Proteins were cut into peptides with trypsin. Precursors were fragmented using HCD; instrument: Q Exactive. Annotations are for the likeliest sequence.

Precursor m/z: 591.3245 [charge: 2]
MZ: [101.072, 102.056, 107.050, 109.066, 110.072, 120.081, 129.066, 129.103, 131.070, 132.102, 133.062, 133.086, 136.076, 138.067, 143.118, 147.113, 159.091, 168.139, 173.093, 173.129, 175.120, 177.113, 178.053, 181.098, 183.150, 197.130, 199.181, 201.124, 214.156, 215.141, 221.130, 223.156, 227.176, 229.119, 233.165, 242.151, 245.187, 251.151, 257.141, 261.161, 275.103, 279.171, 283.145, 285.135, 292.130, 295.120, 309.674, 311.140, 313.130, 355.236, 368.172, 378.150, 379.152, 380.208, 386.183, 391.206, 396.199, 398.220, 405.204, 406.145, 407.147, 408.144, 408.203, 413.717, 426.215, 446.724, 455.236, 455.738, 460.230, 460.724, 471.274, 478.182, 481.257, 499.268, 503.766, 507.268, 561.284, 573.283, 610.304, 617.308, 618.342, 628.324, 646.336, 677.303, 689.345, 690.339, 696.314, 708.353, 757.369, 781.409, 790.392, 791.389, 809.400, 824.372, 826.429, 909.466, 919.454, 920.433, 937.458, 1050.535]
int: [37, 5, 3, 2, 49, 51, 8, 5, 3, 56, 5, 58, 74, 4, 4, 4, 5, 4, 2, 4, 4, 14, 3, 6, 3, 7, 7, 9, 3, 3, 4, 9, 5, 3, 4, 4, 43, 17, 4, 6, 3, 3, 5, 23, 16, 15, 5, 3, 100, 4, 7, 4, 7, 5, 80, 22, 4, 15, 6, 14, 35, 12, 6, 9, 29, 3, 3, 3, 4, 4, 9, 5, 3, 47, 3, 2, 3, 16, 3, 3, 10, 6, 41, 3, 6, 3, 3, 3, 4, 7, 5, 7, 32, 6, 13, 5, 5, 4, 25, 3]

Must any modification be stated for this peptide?
Negative.

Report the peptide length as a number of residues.
Residues: 9.

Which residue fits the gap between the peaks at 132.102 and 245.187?
Measured gap 113.085 versus residue mass 113.084: a match to leucine or isoleucine (L/I).

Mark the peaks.
386.183 b3
136.076 immonium Y
132.102 y1
120.081 immonium F
110.072 immonium H
499.268 b4
245.187 y2
646.336 b5
101.072 immonium Q
809.400 b6
937.458 b7
285.135 internal FH
251.151 internal HI
292.130 internal YQ
398.220 internal FHI
618.342 a5
471.274 a4
223.156 internal HI-CO
368.172 b3-H2O
781.409 a6
791.389 b6-H2O
405.204 b6++
628.324 b5-H2O
261.161 internal IF
909.466 a7
283.145 internal FY-CO
919.454 b7-H2O
227.176 y2-H2O
233.165 internal IF-CO
460.230 b7-H2O++
396.199 b6-H2O++
460.724 b7-NH3++
242.151 internal QL
257.141 internal FH-CO
355.236 y3-H2O
920.433 b7-NH3
221.130 a2
214.156 internal QL-CO
481.257 b4-H2O
311.140 internal FY
1050.535 b8
561.284 internal HIFY

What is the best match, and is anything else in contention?
1. TFHIFYQLL | 0.99